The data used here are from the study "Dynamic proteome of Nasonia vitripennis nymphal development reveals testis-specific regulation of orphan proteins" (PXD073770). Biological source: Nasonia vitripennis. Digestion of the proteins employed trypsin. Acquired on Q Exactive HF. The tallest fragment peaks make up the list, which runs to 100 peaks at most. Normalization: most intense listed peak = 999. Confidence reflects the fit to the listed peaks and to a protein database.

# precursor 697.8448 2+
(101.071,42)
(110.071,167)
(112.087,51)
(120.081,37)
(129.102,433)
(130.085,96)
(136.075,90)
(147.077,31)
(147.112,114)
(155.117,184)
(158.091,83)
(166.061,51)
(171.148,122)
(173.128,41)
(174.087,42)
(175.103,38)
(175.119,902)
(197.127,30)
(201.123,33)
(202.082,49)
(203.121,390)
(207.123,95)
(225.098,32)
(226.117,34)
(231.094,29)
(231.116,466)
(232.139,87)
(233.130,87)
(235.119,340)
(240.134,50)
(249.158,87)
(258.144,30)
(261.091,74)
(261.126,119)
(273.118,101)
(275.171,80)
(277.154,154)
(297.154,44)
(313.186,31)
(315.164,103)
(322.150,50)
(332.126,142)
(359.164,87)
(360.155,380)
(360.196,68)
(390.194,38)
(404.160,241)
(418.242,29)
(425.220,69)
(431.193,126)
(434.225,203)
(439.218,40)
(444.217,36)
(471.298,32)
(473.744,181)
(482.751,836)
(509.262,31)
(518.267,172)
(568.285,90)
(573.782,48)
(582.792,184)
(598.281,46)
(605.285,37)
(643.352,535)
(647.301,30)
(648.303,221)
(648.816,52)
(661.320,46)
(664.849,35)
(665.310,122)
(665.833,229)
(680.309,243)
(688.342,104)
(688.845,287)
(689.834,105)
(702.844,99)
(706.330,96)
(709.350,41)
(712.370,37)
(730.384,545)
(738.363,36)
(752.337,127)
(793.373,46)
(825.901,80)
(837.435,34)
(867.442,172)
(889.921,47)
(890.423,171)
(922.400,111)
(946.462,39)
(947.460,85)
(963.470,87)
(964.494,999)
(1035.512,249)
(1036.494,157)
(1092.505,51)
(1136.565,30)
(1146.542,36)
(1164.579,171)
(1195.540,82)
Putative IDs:
#1 VMEAPHSPQSVGR: very strong
Chemical formula: C58H95N19O19S
Monoisotopic mass: 1393.6772 Da
Error: -1.6 ppm
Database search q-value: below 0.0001
Peak annotations:
101.071,imm. Q
110.071,imm. H
112.087,imm. R-NH3
158.091,y1-NH3+
175.119,y1+
203.121,a2+
207.123,int(PH-CO)
225.098,int(HS)
226.117,int(PQ)
231.116,b2+
232.139,y2+
235.119,int(PH)
261.091,int(ME)
297.154,int(QSV-H2O)
315.164,int(QSV)
322.150,int(PHS)
332.126,int(MEA)
360.155,b3+
418.242,y4+
425.220,y8-H2O++
431.193,b4+
434.225,y8++
473.744,y9-H2O++
482.751,y9++
509.262,y10-H2O++
518.267,y10++
573.782,y11-H2O++
582.792,y11++
643.352,y6+
647.301,b6-H2O+
648.303,y12++
665.310,b6+
688.845,prec-H2O++
712.370,y7-H2O+
730.384,y7+
752.337,b7+
867.442,y8+
947.460,y9-NH3+
964.494,y9+
1164.579,y11+